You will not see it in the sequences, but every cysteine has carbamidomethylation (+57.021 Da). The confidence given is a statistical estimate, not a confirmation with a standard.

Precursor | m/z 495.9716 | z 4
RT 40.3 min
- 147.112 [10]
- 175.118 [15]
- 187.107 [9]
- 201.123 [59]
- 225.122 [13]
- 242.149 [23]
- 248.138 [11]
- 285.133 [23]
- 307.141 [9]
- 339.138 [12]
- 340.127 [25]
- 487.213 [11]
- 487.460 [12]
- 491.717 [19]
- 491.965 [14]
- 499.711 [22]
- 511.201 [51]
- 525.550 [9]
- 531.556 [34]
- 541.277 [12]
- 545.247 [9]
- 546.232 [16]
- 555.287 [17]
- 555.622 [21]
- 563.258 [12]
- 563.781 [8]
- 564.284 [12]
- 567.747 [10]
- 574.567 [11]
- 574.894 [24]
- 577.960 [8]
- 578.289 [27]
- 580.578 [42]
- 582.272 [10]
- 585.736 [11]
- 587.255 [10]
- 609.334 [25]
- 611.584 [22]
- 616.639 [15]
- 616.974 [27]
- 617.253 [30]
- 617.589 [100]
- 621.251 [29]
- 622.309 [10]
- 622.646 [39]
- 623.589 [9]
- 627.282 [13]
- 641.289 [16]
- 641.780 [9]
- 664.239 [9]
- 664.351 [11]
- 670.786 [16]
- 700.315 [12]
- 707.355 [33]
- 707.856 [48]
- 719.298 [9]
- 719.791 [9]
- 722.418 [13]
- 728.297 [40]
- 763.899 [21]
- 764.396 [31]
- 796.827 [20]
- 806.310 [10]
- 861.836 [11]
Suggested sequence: LQFHDVAGDIFHQQCK with a calcium ion in place of two protons (+37.947 Da) (unlocalised) (good)
Protein: Glucose-6-phosphate 1-dehydrogenase (G6PD, P11413); Taxon: Homo sapiens; Measured neutral mass: 1979.857 Da
Peak labels: y1 = 147.112 | b2-NH3 = 225.122 | b2 = 242.149 | y2 = 307.141 | precursor-NH3 4+ = 491.717 | precursor-NH3 4+ iso1 = 491.965 | b9 2+ = 511.201 | y13 3+ = 531.556 | y4-H2O = 545.247 | y4-NH3 = 546.232 | y4 = 563.258 | b10 2+ = 567.747 | y14 3+ = 580.578 | y9 2+ = 585.736 | y10 2+ = 621.251 | b11 2+ = 641.289 | y11 2+ = 670.786 | y5 = 700.315 | y12-H2O 2+ = 719.298 | y12-NH3 2+ = 719.791 | y12 2+ = 728.297 | y13 2+ = 796.827

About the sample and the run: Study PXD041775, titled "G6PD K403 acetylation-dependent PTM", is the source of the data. The sample derives from Homo sapiens. Sample details: strain: HEK293T; material: immunoprecipitated Flag-tagged G6PD (gel band); extract: anti-Flag immunoprecipitation, in-gel tryptic digest. The protein sample was treated with trypsin for digestion. Instrument: Q Exactive (fragmentation by HCD).